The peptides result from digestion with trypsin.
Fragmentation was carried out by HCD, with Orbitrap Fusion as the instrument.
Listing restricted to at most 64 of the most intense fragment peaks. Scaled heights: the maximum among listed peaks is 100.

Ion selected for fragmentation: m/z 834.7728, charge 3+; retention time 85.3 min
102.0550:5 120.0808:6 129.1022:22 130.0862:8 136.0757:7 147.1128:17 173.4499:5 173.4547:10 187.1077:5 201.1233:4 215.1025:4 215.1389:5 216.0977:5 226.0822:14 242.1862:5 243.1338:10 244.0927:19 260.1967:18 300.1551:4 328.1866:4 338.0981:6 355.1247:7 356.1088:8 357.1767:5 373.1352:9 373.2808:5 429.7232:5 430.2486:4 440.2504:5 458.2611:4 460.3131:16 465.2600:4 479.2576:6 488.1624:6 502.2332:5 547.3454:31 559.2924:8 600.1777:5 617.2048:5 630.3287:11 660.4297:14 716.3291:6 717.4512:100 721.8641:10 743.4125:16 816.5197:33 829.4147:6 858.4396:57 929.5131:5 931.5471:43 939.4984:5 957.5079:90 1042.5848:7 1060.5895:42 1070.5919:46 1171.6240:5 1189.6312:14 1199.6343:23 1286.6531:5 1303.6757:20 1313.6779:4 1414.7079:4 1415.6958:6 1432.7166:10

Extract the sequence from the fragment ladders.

The precursor's neutral mass is 2501.297 Da, given m/z 834.7728 and charge 3+.

y ladder (C-terminus first), start = water + proton (19.018):
y1 147.1128: +128.0950 = K
y2 260.1967: +113.0839 = L/I
y3 373.2808: +113.0841 = L/I
y4 460.3131: +87.0323 = S
y5 547.3454: +87.0323 = S
y6 660.4297: +113.0843 = L/I
y7 717.4512: +57.0215 = G
y8 816.5197: +99.0685 = V
y9 931.5471: +115.0274 = D
y10 1060.5895: +129.0424 = E
y11 1189.6312: +129.0417 = E
y12 1303.6757: +114.0445 = N
y13 1432.7166: +129.0409 = E
Remaining mass between the last y ion and MH+: 1069.59 = an unassigned stretch

In the b series, reading runs from the N-terminus and begins at a proton (1.007):
b2 242.1862: +241.1789 = a gap that could be K + L/I
b4 430.2486: +188.0624 = a gap that could be G + M, or S + T
b5 559.2924: +129.0438 = E
b6 630.3287: +71.0363 = A
b7 743.4125: +113.0838 = L/I
b8 858.4396: +115.0271 = D
b9 957.5079: +99.0683 = V
b10 1070.5919: +113.0840 = L/I
b11 1199.6343: +129.0424 = E
b12 1313.6779: +114.0436 = N

Putting the steps together: <241.1789><188.0624>EALDVLENEEDVGLSSLLK. This is not a full sequence. Any L could be I.

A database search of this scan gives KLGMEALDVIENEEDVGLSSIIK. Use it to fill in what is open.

241.1789 = KL (calculated 241.179)
188.0624 = GM (calculated 188.062)
Calculated mass 2501.293 Da; observed 2501.297 Da.

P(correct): 0.99
Ion assignments:
147.1128,y1
260.1967,y2
373.2808,y3
460.3131,y4
547.3454,y5
660.4297,y6
717.4512,y7
816.5197,y8
931.5471,y9
1060.5895,y10
1189.6312,y11
1303.6757,y12
1432.7166,y13
242.1862,b2
430.2486,b4
559.2924,b5
630.3287,b6
743.4125,b7
858.4396,b8
429.7232,b8^2+
957.5079,b9
479.2576,b9^2+
1070.5919,b10
1199.6343,b11
1313.6779,b12
721.8641,b13^2+
129.1022,y1-H2O
130.0862,y1-NH3
1042.5848,y10-H2O
1171.6240,y11-H2O
1286.6531,y12-NH3
1414.7079,y13-H2O
1415.6958,y13-NH3
939.4984,b9-H2O
929.5131,a9
187.1077,int DV-CO
201.1233,int LS
215.1025,int DV
215.1389,int IE-CO
216.0977,int EN-CO
226.0822,int EN-H2O
243.1338,int IE
244.0927,int EN
300.1551,int ALD
328.1866,int LDV
355.1247,int ENE-H2O
357.1767,int IEN
373.1352,int ENE
488.1624,int NEED
102.0550,immonium E